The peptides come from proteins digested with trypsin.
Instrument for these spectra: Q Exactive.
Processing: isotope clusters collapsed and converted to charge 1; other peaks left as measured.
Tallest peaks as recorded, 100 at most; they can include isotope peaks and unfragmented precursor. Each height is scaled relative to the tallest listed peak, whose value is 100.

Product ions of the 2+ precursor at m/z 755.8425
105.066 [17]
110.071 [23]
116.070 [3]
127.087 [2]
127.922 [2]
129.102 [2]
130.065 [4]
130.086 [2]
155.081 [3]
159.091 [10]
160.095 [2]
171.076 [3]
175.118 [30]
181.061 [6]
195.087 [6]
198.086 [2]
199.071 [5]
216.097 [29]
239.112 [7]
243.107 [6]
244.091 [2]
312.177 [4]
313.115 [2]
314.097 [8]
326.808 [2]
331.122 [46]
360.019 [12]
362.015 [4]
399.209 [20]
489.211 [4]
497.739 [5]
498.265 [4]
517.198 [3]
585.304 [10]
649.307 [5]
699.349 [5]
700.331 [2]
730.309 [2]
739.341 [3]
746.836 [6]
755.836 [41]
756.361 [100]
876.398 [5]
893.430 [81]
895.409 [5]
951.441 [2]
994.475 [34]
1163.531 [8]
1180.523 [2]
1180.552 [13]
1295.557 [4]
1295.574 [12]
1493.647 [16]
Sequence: SQDWTHGNSVSHR
Assignment confidence: 0.99
Close rivals: none close
Formula: C62H91N23O22 | Cleavages seen: 10 of 12 | Order not shown by the fragments: S1-Q2, H6-G7
Marked peaks:
893.430 → y8
331.122 → b3
755.836 → parent^2+
994.475 → y9
175.118 → y1
216.097 → b2
110.071 → imm(H)
399.209 → y3
1180.552 → y10
1295.574 → y11
585.304 → y5
159.091 → imm(W)
1163.531 → y10-NH3
314.097 → b3-NH3
239.112 → int(TH)
195.087 → int(HG)
746.836 → parent-H2O^2+
876.398 → y8-NH3
199.071 → b2-NH3
497.739 → y9^2+
699.349 → y6
312.177 → y2
498.265 → y4
517.198 → b4
739.341 → y7-NH3
198.086 → b2-H2O
160.095 → imm(W) 13C
244.091 → int(QD)
313.115 → b3-H2O